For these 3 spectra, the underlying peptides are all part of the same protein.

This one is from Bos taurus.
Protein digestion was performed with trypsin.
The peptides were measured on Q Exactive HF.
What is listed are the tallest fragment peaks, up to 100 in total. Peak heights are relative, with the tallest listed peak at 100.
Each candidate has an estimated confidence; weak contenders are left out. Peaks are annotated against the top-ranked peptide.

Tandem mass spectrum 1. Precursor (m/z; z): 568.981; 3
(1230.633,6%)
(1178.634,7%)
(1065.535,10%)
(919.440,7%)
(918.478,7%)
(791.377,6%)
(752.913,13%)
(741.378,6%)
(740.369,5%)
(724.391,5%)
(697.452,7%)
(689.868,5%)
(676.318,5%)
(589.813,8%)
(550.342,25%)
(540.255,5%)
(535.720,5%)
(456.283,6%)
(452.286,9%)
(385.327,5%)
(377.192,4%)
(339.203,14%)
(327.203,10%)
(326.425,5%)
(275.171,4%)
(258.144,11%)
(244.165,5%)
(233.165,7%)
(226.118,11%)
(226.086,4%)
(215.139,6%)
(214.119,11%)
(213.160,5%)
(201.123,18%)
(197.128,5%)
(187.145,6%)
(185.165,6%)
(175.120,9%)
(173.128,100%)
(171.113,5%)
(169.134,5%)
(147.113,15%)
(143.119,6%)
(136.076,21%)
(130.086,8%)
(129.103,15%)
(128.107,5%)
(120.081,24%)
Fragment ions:
120.081  F immonium
129.103  y(1)-H2O
130.086  y(1)-NH3
136.076  Y immonium
143.119  int. IG-CO
147.113  y(1)
171.113  int. IG
173.128  a(2)
185.165  int. VI-CO
187.145  int. TL-CO
197.128  int. TL-H2O
201.123  b(2)
213.160  int. VI
214.119  int. GGV
215.139  int. TL
258.144  b(3)
275.171  y(2)
327.203  int. IGGV
589.813  y(9)²⁺
724.391  y(12)²⁺
752.913  y(13)²⁺
918.478  y(7)
1065.535  y(8)
1178.634  y(9)
Possible sequences:
1. SIGGVILFHETLYQK (0.99)

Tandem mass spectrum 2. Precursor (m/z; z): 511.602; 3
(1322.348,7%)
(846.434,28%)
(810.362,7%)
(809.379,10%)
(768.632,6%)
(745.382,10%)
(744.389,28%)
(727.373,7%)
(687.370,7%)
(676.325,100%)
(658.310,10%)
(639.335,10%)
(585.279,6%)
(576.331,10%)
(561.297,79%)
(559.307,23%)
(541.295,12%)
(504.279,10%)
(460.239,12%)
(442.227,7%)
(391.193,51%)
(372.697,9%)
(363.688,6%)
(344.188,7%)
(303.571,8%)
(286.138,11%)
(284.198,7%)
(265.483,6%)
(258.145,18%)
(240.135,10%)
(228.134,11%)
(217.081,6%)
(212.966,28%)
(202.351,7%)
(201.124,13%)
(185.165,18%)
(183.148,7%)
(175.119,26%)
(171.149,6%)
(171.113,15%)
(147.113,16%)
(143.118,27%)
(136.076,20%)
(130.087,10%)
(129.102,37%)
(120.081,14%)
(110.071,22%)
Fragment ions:
143.118  int. GL-CO
171.113  int. GL
175.119  y(1)
201.124  int. TV
217.081  int. SE
228.134  int. VQ
240.135  b(2)-H2O
258.145  b(2)
286.138  int. GLD
344.188  b(6)²⁺
363.688  b(7)-H2O²⁺
372.697  b(7)²⁺
391.193  y(3)
442.227  b(4)-H2O
460.239  b(4)
504.279  y(4)
541.295  b(5)-H2O
559.307  b(5)
561.297  y(5)
658.310  y(6)-H2O
676.325  y(6)
687.370  b(6)
727.373  b(7)-NH3
744.389  b(7)
846.434  y(8)
Possible sequences:
1. KETTVQGLDGLSER (0.99)

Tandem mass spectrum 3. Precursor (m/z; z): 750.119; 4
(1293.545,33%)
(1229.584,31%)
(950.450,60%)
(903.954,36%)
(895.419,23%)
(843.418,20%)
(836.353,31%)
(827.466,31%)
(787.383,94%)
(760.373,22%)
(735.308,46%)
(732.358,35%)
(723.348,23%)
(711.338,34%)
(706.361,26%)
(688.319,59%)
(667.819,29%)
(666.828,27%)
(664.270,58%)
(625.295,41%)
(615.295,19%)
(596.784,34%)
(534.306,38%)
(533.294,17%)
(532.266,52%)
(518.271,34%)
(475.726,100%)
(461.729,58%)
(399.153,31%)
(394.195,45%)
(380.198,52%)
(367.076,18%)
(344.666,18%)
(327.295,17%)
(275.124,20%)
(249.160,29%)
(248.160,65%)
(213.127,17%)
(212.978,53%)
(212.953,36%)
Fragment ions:
248.160  y(2)
275.124  int. HH
344.666  b(6)²⁺
394.195  b(7)²⁺
399.153  y(3)
475.726  b(8)²⁺
532.266  b(9)²⁺
596.784  b(10)²⁺
625.295  b(11)²⁺
664.270  y(6)
666.828  b(12)-H2O²⁺
688.319  b(6)
711.338  y(13)²⁺
723.348  b(13)-H2O²⁺
732.358  b(13)²⁺
735.308  y(7)
787.383  b(7)
836.353  y(8)
843.418  b(23)³⁺
950.450  b(8)
1293.545  y(12)
Possible sequences:
1. ALNDHHVYLEGTLLKPNM[+15.9949]VTAGHAC[+47.9847]TK (0.85)

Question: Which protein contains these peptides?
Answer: Fructose-bisphosphate aldolase B (ALDOB, Q3T0S5).

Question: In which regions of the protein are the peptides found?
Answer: SIGGVILFHETLYQK (73-87), KETTVQGLDGLSER (121-134), ALNDHHVYLEGTLLKPNMVTAGHACTK (216-242).

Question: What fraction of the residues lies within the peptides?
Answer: 15%, that is 56 of 364 residues.